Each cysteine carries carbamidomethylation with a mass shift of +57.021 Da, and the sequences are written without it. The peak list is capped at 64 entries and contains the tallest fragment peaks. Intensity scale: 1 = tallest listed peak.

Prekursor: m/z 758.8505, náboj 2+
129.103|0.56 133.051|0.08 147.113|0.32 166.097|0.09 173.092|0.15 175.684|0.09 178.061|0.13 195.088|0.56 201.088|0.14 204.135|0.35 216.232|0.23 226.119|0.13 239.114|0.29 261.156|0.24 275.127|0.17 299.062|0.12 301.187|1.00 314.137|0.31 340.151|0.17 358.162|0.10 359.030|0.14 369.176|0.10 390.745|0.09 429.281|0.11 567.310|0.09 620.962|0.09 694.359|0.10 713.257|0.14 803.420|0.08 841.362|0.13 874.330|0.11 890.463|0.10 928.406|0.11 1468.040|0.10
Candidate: HTHHDMDVDKPGK
Confidence: 0.99
Precursor error: -1.6 ppm | Explained intensity: 42% | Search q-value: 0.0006 | Protein: Molybdopterin-guanine dinucleotide biosynthesis protein B (mobB, B4EZ72) | Position in protein: 42-54
Ions assigned:
129.103 y1-H2O
147.113 y1
204.135 y2
239.114 b2
301.187 y3
358.162 b3-H2O
429.281 y4
874.330 b7

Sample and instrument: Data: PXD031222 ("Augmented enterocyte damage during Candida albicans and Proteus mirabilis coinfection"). Species listed for the study: Candida albicans and Proteus mirabilis HI4320. The sample: strain: HI4320; medium: KBM cell culture medium; treatment: none (unconditioned medium); time: 5 h. The protein sample was treated with trypsin for digestion. The instrument was Q Exactive HF.